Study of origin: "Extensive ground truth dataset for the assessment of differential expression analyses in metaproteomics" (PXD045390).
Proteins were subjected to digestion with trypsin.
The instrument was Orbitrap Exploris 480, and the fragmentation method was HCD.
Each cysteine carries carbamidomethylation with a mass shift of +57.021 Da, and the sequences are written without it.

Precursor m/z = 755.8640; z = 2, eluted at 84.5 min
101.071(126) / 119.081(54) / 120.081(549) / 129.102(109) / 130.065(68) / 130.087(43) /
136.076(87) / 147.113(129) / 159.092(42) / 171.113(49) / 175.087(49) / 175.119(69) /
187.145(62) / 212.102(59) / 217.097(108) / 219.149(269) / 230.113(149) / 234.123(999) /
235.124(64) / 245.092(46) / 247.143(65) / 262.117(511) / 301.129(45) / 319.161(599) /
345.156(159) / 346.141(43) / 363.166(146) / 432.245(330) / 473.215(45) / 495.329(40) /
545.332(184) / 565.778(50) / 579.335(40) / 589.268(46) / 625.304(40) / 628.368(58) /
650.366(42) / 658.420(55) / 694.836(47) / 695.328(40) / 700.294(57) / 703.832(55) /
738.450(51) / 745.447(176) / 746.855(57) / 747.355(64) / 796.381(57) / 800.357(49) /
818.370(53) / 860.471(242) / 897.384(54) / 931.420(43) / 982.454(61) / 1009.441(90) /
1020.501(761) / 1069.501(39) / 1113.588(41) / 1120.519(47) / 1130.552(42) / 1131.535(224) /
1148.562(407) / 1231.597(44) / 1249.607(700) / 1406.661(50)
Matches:
1) NFTQCDSLLIGDK (prob. 99%)
Modifications: only the fixed ones
Theoretical neutral mass: 1509.7133 Da
Mass error: +0.1 ppm
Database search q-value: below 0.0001
Neutral mass: 1509.713 Da
Order not shown by the fragments: N1-F2, S7-L8, G11-D12
Fragment assignments:
ion	m/z
a2	234.123
y9	1020.501
y3	319.161
Imm-F	120.081
b2	262.117
y10	1148.562
y4	432.245
y8	860.471
y10-NH3	1131.535
y5	545.332
y7	745.447
b3-H2O	345.156
internal TQ	230.113
b3	363.166
y1	147.113
Imm-Q	101.071
y1-H2O	129.102
precursor-NH3²⁺	747.355
internal TQ-H2O	212.102
precursor-H2O²⁺	746.855
y10-H2O²⁺	565.778
internal IG	171.113
b2-NH3	245.092
b4-H2O	473.215
y1-NH3	130.087
b3-NH3	346.141
y10-H2O	1130.552
y11²⁺	625.304